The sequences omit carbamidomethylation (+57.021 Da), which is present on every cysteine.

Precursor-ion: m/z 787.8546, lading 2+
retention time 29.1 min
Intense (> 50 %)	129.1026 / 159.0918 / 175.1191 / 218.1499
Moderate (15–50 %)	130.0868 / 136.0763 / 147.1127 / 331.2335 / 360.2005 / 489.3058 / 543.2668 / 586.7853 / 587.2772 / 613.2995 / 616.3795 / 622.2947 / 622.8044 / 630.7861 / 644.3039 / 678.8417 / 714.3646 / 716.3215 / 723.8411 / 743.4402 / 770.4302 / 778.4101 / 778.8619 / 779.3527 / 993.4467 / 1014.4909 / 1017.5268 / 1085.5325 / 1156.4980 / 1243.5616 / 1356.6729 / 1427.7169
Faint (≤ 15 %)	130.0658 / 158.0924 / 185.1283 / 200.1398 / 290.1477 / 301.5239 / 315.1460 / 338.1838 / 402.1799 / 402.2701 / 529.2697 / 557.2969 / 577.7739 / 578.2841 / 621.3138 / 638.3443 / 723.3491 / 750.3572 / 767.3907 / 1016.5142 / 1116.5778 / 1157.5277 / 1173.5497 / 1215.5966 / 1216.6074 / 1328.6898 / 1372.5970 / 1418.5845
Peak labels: 175.1191 y1, 338.1838 y2, 638.3443 y5, 767.3907 y6, 1173.5497 y9, 587.2772 y9++, 630.7861 y10++, 723.8411 y11++, 315.1460 b3, 402.1799 b4, 158.0924 y1-NH3, 621.3138 y5-NH3, 750.3572 y6-NH3, 993.4467 y8-NH3, 1156.4980 y9-NH3, 1243.5616 y10-NH3, 778.8619 p-H2O++, 779.3527 p-NH3++, 136.0763 imm. Y, 159.0918 imm. W
Candidates:
- AGWSYNEESGRYR: 99%
Error: +2.3 ppm
Matched intensity: 37%
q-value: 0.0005
Source protein: Flavin-dependent thymidylate synthase (thyX, A0ABY6IF17)
Residues the ladder does not order: A1-G2, Y5-E7, S9-R11

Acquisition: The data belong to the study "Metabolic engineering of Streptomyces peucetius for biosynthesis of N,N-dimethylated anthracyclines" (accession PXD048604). This sample is of Streptomyces peucetius subsp. caesius origin. The enzyme used for digestion was trypsin. Fragmentation was carried out by HCD, with Q Exactive HF as the instrument.